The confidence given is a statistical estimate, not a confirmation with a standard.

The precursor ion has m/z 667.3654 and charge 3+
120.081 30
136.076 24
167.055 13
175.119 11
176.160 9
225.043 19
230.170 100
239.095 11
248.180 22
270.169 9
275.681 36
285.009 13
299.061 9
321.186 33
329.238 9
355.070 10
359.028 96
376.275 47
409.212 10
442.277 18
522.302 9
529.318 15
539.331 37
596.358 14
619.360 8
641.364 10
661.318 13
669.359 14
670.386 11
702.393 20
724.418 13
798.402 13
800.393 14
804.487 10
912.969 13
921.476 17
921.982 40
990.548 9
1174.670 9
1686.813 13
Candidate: [TMT6plex]-VC[Carbamidomethyl]GDRIFGAAGAGYK[TMT6plex]
ID confidence: 99%
Modifications: a TMT 6/10/11-plex tag on the N-terminus, carbamidomethylation on C2 and a TMT 6/10/11-plex tag on K15
Molecular formula: C83[13C]8H144N22[15N]2O24S
Theoretical neutral mass: 1999.0715 Da
Precursor error: +1.4 ppm
Explained intensity: 34%
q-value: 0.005
Source protein: Inositol polyphosphate 1-phosphatase (INPP1, P49441)
Location: 279-293
Taxon: Homo sapiens
Precursor neutral mass: 1999.074 Da
Residues whose order the peaks leave open: C2-D4, I6-A10, G11-A12, G13-Y14
What each peak is: y1 376.275, y3 596.358, y5 724.418, y11++ 670.386, b1 329.238, b4 661.318, b5++ 409.212, b5-NH3 800.393, imm(F) 120.081, imm(Y) 136.076, cleaved tag 230.170

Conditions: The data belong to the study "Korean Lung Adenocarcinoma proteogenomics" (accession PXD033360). Organism of origin: Homo sapiens. Conditions of this sample: material: lung tissue; clinical group: never-smoker lung adenocarcinoma without EGFR or ALK alteration; extract: tryptic peptides, high-pH reversed-phase fraction, global proteome; fraction: 15. Proteolysis: trypsin. Mass spectrometer Q Exactive, fragmentation HCD.